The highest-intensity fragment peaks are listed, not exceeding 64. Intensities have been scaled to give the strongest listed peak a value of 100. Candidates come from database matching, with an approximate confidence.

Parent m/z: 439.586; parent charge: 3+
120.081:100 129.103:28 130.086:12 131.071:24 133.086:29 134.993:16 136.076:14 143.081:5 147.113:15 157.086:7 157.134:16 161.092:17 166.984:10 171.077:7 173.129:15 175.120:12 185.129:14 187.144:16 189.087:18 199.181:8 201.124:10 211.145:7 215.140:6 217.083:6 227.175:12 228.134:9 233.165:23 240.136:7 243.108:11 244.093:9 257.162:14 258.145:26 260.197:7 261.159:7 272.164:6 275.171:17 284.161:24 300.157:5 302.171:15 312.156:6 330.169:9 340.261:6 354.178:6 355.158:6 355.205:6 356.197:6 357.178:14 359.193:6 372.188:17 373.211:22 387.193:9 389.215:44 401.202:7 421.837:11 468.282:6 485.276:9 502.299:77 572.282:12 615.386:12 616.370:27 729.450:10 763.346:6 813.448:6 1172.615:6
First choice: TSIALDTIINQK
Estimated probability: 99%
Molecular formula: C57H101N15O20; Calculated monoisotopic mass: 1315.7347 Da; Explained intensity: 43%; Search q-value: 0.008; Precursor neutral mass: 1315.736 Da; Stretches of unproven order: T1-S2, L5-T7
Fragment assignments: [(502.299, "y4"), (389.215, "y3"), (129.103, "y1-H2O"), (258.145, "y2-NH3"), (284.161, "b3-H2O"), (373.211, "b4"), (189.087, "b2"), (275.171, "y2"), (372.188, "y3-NH3"), (161.092, "a2"), (302.171, "b3"), (147.113, "y1"), (257.162, "y2-H2O"), (615.386, "y5"), (130.086, "y1-NH3"), (485.276, "y4-NH3"), (330.169, "int. LDT"), (401.202, "int. ALDT"), (171.077, "b2-H2O"), (312.156, "int. LDT-H2O"), (813.448, "y7-H2O"), (468.282, "b5-H2O"), (300.157, "int. ALD")]

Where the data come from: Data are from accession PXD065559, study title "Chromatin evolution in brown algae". Experimental condition: organism: Undaria pinnatifida; medium: Provasoli enriched seawater; extract: acid-extracted histones, in-gel trypsin digest; method: Orbitrap Astral, data-dependent acquisition. Proteolysis: trypsin. How were the ions fragmented? By HCD.